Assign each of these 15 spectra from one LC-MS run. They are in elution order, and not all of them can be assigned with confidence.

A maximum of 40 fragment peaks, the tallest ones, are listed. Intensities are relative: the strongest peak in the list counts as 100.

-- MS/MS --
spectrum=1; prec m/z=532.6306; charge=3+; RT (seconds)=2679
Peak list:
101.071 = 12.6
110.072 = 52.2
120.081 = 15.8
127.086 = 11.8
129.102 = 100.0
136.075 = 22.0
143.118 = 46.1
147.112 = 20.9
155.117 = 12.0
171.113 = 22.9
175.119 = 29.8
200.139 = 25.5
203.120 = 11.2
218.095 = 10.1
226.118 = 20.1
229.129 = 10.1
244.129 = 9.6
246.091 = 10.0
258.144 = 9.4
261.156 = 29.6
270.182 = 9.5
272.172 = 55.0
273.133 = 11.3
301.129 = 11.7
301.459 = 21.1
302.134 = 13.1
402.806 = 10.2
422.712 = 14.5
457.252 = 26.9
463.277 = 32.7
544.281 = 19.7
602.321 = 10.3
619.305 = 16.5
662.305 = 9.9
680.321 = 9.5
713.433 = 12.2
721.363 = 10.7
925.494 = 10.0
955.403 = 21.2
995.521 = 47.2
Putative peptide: GLVMAKPGSIQTHQK via the M+1 peak
Assignment confidence: 0.70
Not ruled out: n/a
Labelled peaks: 101.071 -> immonium Q, 110.072 -> immonium H, 129.102 -> y1-H2O, 143.118 -> a2, 147.112 -> y1, 171.113 -> b2, 258.144 -> y2-NH3, 270.182 -> b3, 995.521 -> y9

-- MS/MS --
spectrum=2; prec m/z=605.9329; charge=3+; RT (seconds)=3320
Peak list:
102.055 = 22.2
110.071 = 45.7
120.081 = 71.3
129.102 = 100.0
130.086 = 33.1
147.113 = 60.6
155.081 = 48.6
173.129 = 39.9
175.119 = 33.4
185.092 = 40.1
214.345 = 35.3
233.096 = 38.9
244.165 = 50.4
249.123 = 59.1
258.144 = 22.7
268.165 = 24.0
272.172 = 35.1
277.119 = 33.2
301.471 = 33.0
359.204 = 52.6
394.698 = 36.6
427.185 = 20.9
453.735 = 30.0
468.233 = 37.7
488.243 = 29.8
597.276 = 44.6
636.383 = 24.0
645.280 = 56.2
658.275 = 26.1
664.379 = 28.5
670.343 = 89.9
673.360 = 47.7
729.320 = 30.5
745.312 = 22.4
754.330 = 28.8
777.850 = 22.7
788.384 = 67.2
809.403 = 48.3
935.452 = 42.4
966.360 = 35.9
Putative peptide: EMPPAPSHFQC(+57.02)QEEK via the M+1 peak
Assignment confidence: 0.90
Not ruled out: n/a
Labelled peaks: 102.055 -> a1, 110.071 -> immonium H, 120.081 -> immonium F, 129.102 -> y1-H2O, 130.086 -> y1-NH3, 147.113 -> y1, 233.096 -> a2, 258.144 -> y2-H2O, 597.276 -> internal PSHFQ, 645.280 -> y10++, 729.320 -> y12++, 777.850 -> y13++

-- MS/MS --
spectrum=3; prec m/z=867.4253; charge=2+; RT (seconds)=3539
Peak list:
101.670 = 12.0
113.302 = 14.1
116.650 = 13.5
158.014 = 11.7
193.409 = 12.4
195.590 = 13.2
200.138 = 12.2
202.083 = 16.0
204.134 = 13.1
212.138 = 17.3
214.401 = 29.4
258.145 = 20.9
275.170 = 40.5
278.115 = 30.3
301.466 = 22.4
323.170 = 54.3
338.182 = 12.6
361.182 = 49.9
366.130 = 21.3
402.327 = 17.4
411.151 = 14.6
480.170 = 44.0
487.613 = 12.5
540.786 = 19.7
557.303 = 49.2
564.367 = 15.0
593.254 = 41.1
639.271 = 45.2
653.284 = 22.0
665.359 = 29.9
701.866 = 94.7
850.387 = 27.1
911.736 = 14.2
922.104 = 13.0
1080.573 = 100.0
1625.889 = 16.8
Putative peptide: SNEPPQPPVTEPANAGK via the M+1 peak
Assignment confidence: 0.85
Not ruled out: n/a
Labelled peaks: 202.083 -> b2, 204.134 -> y2, 258.145 -> y3-NH3, 275.170 -> y3, 323.170 -> internal PPQ, 411.151 -> b4-NH3, 540.786 -> y11++, 557.303 -> y6, 653.284 -> b6, 701.866 -> y14++, 1080.573 -> y11

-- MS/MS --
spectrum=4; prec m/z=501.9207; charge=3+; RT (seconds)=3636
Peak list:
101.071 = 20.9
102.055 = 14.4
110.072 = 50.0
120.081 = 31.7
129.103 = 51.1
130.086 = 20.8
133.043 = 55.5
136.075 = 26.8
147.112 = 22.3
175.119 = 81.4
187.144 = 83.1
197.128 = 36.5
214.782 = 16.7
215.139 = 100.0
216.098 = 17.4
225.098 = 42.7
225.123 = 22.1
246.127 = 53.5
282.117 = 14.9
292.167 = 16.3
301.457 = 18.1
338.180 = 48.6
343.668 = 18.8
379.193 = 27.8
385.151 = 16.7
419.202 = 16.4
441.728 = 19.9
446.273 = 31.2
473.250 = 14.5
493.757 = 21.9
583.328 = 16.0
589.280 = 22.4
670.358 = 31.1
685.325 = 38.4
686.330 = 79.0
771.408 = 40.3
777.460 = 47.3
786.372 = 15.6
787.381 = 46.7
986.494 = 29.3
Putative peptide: ELC(+57.02)LSQTSHASLR via the M+2 peak
Assignment confidence: 0.99
Not ruled out: n/a
Labelled peaks: 101.071 -> immonium Q, 102.055 -> a1, 110.072 -> immonium H, 133.043 -> immonium C(cam), 175.119 -> y1, 215.139 -> a2, 225.123 -> b2-H2O, 292.167 -> y5++, 385.151 -> b3-H2O, 441.728 -> y8-NH3++, 446.273 -> y4, 493.757 -> y9++, 583.328 -> y5, 670.358 -> y6, 771.408 -> y7, 986.494 -> y9

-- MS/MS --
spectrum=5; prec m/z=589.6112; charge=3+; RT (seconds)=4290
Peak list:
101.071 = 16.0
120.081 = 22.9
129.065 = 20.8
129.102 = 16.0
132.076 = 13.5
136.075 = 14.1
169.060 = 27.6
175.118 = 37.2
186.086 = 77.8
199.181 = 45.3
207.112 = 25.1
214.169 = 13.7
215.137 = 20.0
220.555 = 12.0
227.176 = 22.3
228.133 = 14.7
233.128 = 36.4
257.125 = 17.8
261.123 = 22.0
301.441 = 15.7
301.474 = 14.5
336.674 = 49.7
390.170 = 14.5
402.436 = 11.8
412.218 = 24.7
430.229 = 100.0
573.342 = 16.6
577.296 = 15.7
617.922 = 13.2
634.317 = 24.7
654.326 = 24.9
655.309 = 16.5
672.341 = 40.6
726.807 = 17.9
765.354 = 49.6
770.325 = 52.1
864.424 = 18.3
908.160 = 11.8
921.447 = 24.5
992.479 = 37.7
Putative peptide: LLSFQC(+57.02)TEDPDRER via the M+1 peak
Assignment confidence: 0.85
Not ruled out: n/a
Labelled peaks: 101.071 -> immonium Q, 120.081 -> immonium F, 175.118 -> y1, 199.181 -> a2, 227.176 -> b2, 336.674 -> y5++, 654.326 -> y5-H2O, 655.309 -> y5-NH3, 672.341 -> y5, 726.807 -> y11++, 770.325 -> y12++

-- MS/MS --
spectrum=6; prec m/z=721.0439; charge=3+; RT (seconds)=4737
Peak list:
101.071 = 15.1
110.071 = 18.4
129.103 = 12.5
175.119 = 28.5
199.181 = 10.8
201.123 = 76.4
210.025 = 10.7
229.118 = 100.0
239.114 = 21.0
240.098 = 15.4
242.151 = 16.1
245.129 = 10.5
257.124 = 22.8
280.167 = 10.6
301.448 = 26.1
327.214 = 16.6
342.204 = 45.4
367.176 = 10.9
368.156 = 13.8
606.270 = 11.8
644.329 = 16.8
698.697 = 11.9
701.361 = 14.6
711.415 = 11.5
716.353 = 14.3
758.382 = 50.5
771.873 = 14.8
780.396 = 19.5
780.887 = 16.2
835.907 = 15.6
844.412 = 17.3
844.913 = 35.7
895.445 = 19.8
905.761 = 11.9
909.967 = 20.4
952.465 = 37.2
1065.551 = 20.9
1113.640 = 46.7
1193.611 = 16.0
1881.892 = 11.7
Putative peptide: DLLLQQQQQLGHGGPEATAR via the M+1 peak
Assignment confidence: 0.99
Not ruled out: n/a
Labelled peaks: 101.071 -> immonium Q, 110.071 -> immonium H, 175.119 -> y1, 201.123 -> a2, 229.118 -> b2, 242.151 -> internal LQ, 257.124 -> internal QQ, 342.204 -> b3, 644.329 -> y6, 701.361 -> y7, 711.415 -> b6, 716.353 -> y14-H2O++, 758.382 -> y8, 780.396 -> y15-H2O++, 780.887 -> y15-NH3++, 844.412 -> y16-H2O++, 844.913 -> y16-NH3++, 895.445 -> y9, 909.967 -> y17++, 952.465 -> y10, 1065.551 -> y11, 1193.611 -> y12

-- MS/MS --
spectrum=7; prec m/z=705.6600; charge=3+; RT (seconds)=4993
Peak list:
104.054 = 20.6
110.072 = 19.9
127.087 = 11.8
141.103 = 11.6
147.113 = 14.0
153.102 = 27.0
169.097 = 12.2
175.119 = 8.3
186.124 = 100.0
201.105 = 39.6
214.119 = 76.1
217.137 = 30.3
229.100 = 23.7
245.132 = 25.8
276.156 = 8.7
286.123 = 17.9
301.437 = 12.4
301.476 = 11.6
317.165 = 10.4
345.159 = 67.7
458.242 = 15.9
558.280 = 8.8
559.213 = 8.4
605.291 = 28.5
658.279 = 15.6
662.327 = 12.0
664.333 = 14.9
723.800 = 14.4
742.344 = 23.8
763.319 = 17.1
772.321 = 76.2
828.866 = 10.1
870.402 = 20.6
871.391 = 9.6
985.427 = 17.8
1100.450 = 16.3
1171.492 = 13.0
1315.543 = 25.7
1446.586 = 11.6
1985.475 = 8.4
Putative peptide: NVMLLPMGSADDGAHSQNEK via the M+1 peak
Assignment confidence: 0.99
Not ruled out: n/a
Labelled peaks: 104.054 -> immonium M, 110.072 -> immonium H, 147.113 -> y1, 186.124 -> a2, 201.105 -> internal PM-CO, 214.119 -> b2, 217.137 -> internal ML-CO, 229.100 -> internal PM, 245.132 -> internal ML, 276.156 -> y2, 286.123 -> internal PMG, 317.165 -> a3, 345.159 -> b3, 458.242 -> b4, 559.213 -> internal PMGSAD, 605.291 -> y5, 658.279 -> y13++, 723.800 -> y14++, 742.344 -> y6, 763.319 -> y15-H2O++, 772.321 -> y15++, 828.866 -> y16++, 870.402 -> y8, 985.427 -> y9, 1100.450 -> y10, 1171.492 -> y11, 1315.543 -> y13, 1446.586 -> y14

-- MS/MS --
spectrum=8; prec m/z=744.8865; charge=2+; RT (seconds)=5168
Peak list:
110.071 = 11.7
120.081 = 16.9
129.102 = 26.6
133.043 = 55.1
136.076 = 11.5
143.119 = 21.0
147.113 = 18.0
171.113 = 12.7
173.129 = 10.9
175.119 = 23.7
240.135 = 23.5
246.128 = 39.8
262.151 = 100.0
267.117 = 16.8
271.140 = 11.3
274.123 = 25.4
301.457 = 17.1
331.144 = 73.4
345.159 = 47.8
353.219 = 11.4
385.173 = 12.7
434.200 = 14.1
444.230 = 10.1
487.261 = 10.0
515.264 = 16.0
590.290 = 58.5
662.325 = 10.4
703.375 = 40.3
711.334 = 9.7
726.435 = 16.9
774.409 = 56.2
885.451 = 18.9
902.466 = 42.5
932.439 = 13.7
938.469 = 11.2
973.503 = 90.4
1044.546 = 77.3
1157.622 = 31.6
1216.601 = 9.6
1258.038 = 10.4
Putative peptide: AVC(+57.02)LAAQAIGVGDSR via the M+1 peak
Assignment confidence: 0.99
Not ruled out: n/a
Labelled peaks: 133.043 -> immonium C(cam), 143.119 -> a2, 171.113 -> b2, 175.119 -> y1, 246.128 -> internal C(+57.02)L-CO, 262.151 -> y2, 271.140 -> internal AAQ, 274.123 -> internal C(+57.02)L, 331.144 -> b3, 345.159 -> internal C(+57.02)LA, 434.200 -> y4, 444.230 -> b4, 487.261 -> y10++, 515.264 -> b5, 590.290 -> y6, 703.375 -> y7, 774.409 -> y8, 885.451 -> y9-NH3, 902.466 -> y9, 938.469 -> b10-NH3, 973.503 -> y10, 1044.546 -> y11, 1157.622 -> y12

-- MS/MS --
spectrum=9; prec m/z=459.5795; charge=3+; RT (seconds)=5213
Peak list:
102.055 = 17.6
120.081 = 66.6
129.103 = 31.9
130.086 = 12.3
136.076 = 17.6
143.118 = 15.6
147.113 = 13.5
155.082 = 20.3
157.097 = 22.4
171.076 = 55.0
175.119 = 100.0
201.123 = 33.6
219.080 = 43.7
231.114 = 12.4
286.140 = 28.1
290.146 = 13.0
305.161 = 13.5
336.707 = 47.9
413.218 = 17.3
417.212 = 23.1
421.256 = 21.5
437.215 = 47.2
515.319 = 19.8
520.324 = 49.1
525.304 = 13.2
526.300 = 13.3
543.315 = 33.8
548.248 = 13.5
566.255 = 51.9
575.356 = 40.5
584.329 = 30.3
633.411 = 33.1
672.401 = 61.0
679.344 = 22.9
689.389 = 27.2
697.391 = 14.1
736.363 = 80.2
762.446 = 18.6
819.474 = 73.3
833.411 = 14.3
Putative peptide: KVDSIPGLEFDR via the M+1 peak
Assignment confidence: 0.99
Not ruled out: n/a
Labelled peaks: 102.055 -> immonium E, 120.081 -> immonium F, 175.119 -> y1, 290.146 -> y2, 417.212 -> y7++, 437.215 -> y3, 515.319 -> a5, 525.304 -> b5-H2O, 543.315 -> b5, 548.248 -> y4-H2O, 566.255 -> y4, 679.344 -> y5, 697.391 -> b7, 736.363 -> y6, 833.411 -> y7

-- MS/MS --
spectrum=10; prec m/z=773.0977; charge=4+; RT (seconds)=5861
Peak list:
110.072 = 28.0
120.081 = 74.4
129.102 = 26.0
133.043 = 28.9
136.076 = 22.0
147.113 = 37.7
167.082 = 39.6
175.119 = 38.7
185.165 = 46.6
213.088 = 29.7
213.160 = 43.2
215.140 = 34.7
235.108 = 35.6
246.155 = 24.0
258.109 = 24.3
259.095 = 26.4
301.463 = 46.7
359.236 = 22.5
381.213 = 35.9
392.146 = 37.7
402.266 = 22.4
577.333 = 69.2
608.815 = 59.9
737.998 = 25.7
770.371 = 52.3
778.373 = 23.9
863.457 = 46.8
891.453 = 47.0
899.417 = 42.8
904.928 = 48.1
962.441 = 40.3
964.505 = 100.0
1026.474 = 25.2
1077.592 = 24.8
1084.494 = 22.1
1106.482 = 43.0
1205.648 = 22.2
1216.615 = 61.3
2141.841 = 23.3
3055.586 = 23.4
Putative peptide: QMDFELLC(+57.02)QN(+0.98)GAREPVDNAENC(+57.02)HLAR via the M+1 peak
Assignment confidence: 0.90
Not ruled out: n/a
Labelled peaks: 110.072 -> immonium H, 120.081 -> immonium F, 133.043 -> immonium C(cam), 175.119 -> y1, 246.155 -> y2, 359.236 -> y3, 392.146 -> internal DFE, 737.998 -> y19+++, 770.371 -> y6, 899.417 -> y7, 904.928 -> y16++, 962.441 -> y17++, 1026.474 -> y18++, 1084.494 -> y9, 1106.482 -> y19++

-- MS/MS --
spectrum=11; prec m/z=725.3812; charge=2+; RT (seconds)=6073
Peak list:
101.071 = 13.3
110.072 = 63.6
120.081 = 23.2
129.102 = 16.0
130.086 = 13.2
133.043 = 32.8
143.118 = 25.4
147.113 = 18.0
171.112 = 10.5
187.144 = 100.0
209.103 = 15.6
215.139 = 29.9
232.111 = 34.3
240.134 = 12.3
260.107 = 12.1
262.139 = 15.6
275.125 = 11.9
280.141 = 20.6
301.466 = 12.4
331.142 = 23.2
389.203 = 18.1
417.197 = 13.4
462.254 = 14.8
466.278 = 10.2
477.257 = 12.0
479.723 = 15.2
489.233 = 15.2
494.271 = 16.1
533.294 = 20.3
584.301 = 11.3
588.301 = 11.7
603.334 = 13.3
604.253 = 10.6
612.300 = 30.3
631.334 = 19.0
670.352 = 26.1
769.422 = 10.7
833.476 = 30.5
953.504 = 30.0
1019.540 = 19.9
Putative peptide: GIC(+57.02)VADPYEVVVK via the M+1 peak
Assignment confidence: 0.80
Not ruled out: n/a
Labelled peaks: 129.102 -> y1-H2O, 130.086 -> y1-NH3, 133.043 -> immonium C(cam), 143.118 -> a2, 147.113 -> y1, 171.112 -> b2, 331.142 -> b3, 833.476 -> y7, 1019.540 -> y9

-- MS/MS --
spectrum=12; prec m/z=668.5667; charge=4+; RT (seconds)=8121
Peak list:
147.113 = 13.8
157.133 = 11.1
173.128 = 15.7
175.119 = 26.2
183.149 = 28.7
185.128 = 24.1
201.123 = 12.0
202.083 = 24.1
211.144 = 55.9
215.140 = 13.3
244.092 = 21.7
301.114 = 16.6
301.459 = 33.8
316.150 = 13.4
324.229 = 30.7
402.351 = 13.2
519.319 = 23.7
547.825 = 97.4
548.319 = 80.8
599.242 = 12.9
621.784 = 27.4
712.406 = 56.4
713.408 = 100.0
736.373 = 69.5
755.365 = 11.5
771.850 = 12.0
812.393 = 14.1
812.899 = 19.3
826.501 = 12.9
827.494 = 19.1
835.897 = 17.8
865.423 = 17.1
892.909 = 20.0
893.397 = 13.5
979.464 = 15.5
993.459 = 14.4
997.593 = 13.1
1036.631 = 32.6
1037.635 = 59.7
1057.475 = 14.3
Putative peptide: LSDLQESLDQALDHVRDAEDMNR via the M+1 peak
Assignment confidence: 0.85
Not ruled out: LSDLQESLDQALDHVRDAEDMN(+0.98)R 0.05
Labelled peaks, assuming the first: 173.128 -> a2, 175.119 -> y1, 201.123 -> b2, 316.150 -> b3, 621.784 -> y10++, 755.365 -> b7-H2O, 892.909 -> y15++, 1057.475 -> y18++

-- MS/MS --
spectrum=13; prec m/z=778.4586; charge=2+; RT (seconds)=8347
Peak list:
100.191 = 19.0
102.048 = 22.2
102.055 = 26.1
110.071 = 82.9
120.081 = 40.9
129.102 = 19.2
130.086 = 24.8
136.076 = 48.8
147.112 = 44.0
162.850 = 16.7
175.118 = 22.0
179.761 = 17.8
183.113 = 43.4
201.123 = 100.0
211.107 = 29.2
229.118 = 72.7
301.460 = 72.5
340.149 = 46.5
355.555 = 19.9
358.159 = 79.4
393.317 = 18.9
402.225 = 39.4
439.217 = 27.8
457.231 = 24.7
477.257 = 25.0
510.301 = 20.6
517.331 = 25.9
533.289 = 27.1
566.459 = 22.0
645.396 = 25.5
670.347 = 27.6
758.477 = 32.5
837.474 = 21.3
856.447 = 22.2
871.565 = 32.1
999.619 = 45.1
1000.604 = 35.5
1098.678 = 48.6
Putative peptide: EVEVVQIIQASVIK via the M+1 peak
Assignment confidence: 0.99
Not ruled out: n/a
Labelled peaks: 102.055 -> a1, 129.102 -> y1-H2O, 130.086 -> y1-NH3, 147.112 -> y1, 201.123 -> a2, 211.107 -> b2-H2O, 229.118 -> b2, 340.149 -> b3-H2O, 358.159 -> b3, 439.217 -> b4-H2O, 457.231 -> b4, 517.331 -> y5, 645.396 -> y6, 758.477 -> y7, 871.565 -> y8, 999.619 -> y9, 1098.678 -> y10

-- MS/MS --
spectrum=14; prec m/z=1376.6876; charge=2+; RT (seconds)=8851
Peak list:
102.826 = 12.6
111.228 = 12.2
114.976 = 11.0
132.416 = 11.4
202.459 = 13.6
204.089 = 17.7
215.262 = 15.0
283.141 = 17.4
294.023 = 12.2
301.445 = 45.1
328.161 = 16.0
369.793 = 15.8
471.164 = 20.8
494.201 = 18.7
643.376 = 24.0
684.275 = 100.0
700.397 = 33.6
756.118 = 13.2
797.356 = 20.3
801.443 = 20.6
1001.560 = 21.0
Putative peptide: QGAAC(+57.02)NVLFLNSVDMESLTGPQAISK via the M+2 peak
Assignment confidence: 0.55
Not ruled out: n/a
Labelled peaks: 283.141 -> internal GPQ, 328.161 -> b4, 471.164 -> b5-NH3, 643.376 -> y6, 684.275 -> b7-NH3, 700.397 -> y7, 797.356 -> b8-NH3, 801.443 -> y8, 1001.560 -> y10

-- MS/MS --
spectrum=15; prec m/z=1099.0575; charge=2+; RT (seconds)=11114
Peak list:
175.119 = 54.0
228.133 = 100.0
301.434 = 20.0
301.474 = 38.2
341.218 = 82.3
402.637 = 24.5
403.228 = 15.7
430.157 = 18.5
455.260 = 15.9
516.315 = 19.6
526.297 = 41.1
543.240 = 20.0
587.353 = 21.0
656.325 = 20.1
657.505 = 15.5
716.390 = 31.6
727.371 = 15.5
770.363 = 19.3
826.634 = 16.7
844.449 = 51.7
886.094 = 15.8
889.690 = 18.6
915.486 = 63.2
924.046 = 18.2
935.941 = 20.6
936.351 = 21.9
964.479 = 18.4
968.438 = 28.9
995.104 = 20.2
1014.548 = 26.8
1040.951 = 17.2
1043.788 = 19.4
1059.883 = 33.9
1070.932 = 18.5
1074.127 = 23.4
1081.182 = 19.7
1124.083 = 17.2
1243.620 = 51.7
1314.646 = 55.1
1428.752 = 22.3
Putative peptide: (+43.01)-ALINADELANDVAGAEALLDR
Assignment confidence: 0.90
Not ruled out: n/a
Labelled peaks: 175.119 -> y1, 228.133 -> b2, 341.218 -> b3, 403.228 -> y3, 430.157 -> internal NADE, 455.260 -> b4, 516.315 -> y4, 526.297 -> b5, 587.353 -> y5, 716.390 -> y6, 770.363 -> b7, 844.449 -> y8, 915.486 -> y9, 1014.548 -> y10, 1243.620 -> y12, 1314.646 -> y13

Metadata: Source species: Sus scrofa domesticus. The protease used was trypsin. Spectra were acquired by HCD fragmentation; the instrument was Q Exactive HF.